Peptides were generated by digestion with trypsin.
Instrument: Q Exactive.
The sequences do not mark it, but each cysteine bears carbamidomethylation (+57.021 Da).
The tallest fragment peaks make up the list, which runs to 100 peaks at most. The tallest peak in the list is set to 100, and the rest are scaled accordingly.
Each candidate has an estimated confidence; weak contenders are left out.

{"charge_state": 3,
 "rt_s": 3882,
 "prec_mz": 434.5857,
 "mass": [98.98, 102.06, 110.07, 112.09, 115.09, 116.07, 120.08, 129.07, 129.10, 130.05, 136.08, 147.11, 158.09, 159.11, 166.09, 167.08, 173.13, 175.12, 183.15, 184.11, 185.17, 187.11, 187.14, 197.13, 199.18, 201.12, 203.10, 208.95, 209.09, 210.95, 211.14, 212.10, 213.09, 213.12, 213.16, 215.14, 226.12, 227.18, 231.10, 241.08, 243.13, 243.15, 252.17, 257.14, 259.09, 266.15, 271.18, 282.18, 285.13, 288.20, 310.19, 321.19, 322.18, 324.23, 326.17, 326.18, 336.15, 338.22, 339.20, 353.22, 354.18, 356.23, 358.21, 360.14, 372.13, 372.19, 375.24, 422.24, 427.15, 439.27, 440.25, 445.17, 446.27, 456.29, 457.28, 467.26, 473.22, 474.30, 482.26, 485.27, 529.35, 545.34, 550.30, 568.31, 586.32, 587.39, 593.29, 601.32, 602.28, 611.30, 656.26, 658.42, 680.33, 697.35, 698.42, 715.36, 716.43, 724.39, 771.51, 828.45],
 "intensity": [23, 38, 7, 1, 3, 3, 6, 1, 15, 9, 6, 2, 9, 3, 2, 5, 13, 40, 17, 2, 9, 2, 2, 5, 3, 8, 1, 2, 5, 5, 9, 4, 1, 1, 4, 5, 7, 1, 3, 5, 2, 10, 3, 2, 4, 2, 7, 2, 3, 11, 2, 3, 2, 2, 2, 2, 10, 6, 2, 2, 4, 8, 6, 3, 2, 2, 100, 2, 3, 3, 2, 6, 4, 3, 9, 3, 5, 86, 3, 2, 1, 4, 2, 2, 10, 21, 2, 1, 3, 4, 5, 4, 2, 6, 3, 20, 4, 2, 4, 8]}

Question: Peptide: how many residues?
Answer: A total of 11 residues.

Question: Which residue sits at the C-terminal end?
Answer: That is arginine (R).

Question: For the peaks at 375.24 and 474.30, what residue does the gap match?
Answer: The gap equals 99.06 and corresponds to valine (V), which has a residue mass of 99.07.

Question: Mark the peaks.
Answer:
175.12 y1 +R
288.20 y2 +I
375.24 y3 +S
474.30 y4 +V
587.39 y5 +L
716.43 y6 +E
243.15 b2 +NK
356.23 b3 +L
457.28 b4 +T
586.32 b5 +E
715.36 b6 +E
828.45 b7 +L
158.09 y1-NH3
271.18 y2-NH3
358.21 y3-NH3
456.29 y4-H2O
698.42 y6-H2O
226.12 b2-NH3
338.22 b3-H2O
339.20 b3-NH3
439.27 b4-H2O
440.25 b4-NH3
568.31 b5-H2O
697.35 b6-H2O
159.11 int. VS-CO
173.13 int. SI-CO
185.17 int. LV-CO
187.11 int. VS
187.14 int. LT-CO
197.13 int. LT-H2O
201.12 int. SI
203.10 int. TE-CO
213.09 int. TE-H2O
213.16 int. LV
215.14 int. LT
231.10 int. TE
241.08 int. EE-H2O
243.13 int. EL
259.09 int. EE
360.14 int. TEE
473.22 int. LTEE
102.06 immonium E
112.09 immonium R-NH3

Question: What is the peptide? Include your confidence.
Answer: {"NKLTEELVSIR": 0.98}

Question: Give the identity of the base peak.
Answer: Ion y3 is the peak at m/z 375.24: the last 3 residues (SIR), charge 1+.

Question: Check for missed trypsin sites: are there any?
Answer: 1 (after K2).

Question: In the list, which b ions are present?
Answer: b2, b3, b4, b5, b6 and b7.